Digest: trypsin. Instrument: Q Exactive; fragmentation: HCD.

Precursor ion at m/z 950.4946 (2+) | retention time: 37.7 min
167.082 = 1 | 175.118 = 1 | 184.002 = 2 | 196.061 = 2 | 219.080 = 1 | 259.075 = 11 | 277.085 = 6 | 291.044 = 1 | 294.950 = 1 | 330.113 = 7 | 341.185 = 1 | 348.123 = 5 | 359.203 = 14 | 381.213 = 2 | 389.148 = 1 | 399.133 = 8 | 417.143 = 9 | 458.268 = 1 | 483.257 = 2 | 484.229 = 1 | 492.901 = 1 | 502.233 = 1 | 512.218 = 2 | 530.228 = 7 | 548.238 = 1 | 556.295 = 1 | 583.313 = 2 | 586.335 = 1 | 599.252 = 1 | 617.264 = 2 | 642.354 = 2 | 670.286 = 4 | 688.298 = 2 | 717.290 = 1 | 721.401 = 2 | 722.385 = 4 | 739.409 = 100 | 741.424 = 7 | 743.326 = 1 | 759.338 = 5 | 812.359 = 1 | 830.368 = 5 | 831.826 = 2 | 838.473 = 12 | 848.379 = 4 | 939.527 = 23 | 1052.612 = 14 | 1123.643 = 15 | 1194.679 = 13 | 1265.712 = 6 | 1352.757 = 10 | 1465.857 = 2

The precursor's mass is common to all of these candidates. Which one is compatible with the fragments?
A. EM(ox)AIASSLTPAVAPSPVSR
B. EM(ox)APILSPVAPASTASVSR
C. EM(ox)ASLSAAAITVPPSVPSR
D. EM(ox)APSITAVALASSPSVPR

Pick C, EM(ox)ASLSAAAITVPPSVPSR.

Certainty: 99%
Fragment annotation:
mz,ion
175.118,y1
219.080,internal M(ox)A
259.075,b2-H2O
277.085,b2
330.113,b3-H2O
348.123,b3
359.203,y3
381.213,internal VPPS
417.143,b4-H2O
458.268,y4
530.228,b5-H2O
548.238,b5
617.264,b6-H2O
642.354,y6
688.298,b7-H2O
721.401,y7-H2O
722.385,y7-NH3
739.409,y7
759.338,b8-H2O
830.368,b9-H2O
838.473,y8
848.379,b9
939.527,y9
1052.612,y10
1123.643,y11
1194.679,y12
1265.712,y13
1352.757,y14
1465.857,y15